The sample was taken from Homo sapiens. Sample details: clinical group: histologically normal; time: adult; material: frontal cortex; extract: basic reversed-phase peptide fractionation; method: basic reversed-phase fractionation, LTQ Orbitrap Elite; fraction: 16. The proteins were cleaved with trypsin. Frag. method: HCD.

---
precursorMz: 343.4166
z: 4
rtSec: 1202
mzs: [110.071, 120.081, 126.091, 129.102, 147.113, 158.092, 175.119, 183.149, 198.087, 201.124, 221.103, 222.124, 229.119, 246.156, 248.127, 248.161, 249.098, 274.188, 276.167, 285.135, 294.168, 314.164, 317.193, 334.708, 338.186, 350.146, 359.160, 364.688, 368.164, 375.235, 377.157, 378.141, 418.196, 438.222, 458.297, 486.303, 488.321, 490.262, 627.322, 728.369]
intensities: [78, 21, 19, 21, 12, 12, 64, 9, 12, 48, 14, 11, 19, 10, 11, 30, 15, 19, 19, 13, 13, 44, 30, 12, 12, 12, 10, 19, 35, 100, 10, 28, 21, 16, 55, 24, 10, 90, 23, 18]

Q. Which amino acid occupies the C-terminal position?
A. That is arginine (R).

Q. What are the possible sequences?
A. TQEHFTHN(+0.98)TVR (confidence 99%)

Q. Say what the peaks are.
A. immonium H at 110.071 | immonium F at 120.081 | y1-17 at 158.092 | y1 at 175.119 | TV internal at 201.124 | y2 at 274.188 | HF internal at 285.135 | y5^2 at 314.164 | b3 at 359.160 | y6^2 at 364.688 | y3 at 375.235 | y7^2 at 438.222 | y4 at 490.262 | y5 at 627.322 | y6 at 728.369

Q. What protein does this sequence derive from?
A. Protein phosphatase 3 catalytic subunit alpha (PPP3CA, Q08209), residues 244 to 254.

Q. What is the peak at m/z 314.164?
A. The annotation at m/z 314.164 is y5^2, which stands for the last 5 residues (HNTVR), charge 2+.

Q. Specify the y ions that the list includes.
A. y1, y2, y3, y4, y5, y6 and y7.